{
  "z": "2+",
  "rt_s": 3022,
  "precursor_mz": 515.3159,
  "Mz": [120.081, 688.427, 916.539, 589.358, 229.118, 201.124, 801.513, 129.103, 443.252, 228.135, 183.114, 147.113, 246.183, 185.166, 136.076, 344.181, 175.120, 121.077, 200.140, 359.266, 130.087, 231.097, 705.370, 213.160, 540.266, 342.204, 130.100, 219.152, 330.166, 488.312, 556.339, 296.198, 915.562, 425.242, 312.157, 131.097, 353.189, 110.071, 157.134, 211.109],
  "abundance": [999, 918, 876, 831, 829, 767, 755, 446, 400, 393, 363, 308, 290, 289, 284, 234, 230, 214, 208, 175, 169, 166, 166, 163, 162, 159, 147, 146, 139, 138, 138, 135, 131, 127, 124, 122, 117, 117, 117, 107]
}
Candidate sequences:
#1 IN[+0.9840]IVTEIVK (firm)
Calculated mass: 1028.6118 Da
Precursor error: +5.3 ppm
Cleavages seen: 8 of 8
Protein match: ATP synthase subunit delta, chloroplastic (ATPD, Q9SSS9)
Identified fragments: 129.103 [y1-H2O], 130.087 [y1-NH3], 147.113 [y1], 185.166 [internal IV-CO], 201.124 [a2], 211.109 [b2-H2O], 213.160 [internal IV], 229.118 [b2], 231.097 [internal TE], 246.183 [y2], 312.157 [internal VTE-H2O], 330.166 [internal VTE], 342.204 [b3], 344.181 [internal TEI], 359.266 [y3], 443.252 [internal IVTE], 488.312 [y4], 589.358 [y5], 688.427 [y6], 801.513 [y7], 916.539 [y8]

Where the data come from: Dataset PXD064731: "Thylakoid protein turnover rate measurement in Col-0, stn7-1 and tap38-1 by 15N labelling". Source organism: Arabidopsis thaliana. Conditions of this sample: strain: Col-0; genotype: wild type; treatment: 15N metabolic labelling. The proteins were cleaved with trypsin. Data were collected with HCD fragmentation on Orbitrap Exploris 240.